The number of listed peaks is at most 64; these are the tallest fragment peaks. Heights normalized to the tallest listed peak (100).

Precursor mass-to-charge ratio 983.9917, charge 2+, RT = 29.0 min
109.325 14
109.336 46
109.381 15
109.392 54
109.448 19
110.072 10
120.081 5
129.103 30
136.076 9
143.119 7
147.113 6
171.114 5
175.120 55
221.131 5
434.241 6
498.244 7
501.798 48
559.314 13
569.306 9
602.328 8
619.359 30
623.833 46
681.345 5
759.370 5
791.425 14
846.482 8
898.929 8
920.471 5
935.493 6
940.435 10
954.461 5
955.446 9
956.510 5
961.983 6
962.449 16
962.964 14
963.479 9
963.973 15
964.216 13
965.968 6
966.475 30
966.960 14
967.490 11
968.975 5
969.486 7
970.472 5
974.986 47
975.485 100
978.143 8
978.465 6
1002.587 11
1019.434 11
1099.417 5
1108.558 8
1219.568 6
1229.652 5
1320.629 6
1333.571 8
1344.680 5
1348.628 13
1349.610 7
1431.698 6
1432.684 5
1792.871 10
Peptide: GLSNFSDEDRNIPAYLR
Confidence in the match: high, 99%
Mods: none; Calculated mass: 1965.9545 Da; Mass error: +7.3 ppm; Backbone bonds with an ion: 8 of 16; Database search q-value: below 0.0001
Ions assigned:
175.120 → y1
619.359 → y5
846.482 → y7
1002.587 → y8
501.798 → y8++
559.314 → y9++
623.833 → y10++
681.345 → y11++
898.929 → y15++
171.114 → b2
1348.628 → b12
1792.871 → b16
434.241 → y3-NH3
602.328 → y5-NH3
1344.680 → y11-NH3
1431.698 → y12-NH3
143.119 → a2
1320.629 → a12
974.986 → precursor-H2O++
975.485 → precursor-NH3++
120.081 → imm. F
136.076 → imm. Y

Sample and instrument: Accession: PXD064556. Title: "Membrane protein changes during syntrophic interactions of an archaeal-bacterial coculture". Species in the dataset: Nitratidesulfovibrio vulgaris str. Hildenborough and Methanococcus maripaludis S2. The sample: material: whole cells; medium: CCMA medium, anaerobic, 37 °C; time: stationary phase. Proteins were digested with trypsin. Measured on Orbitrap Exploris 480 (HCD).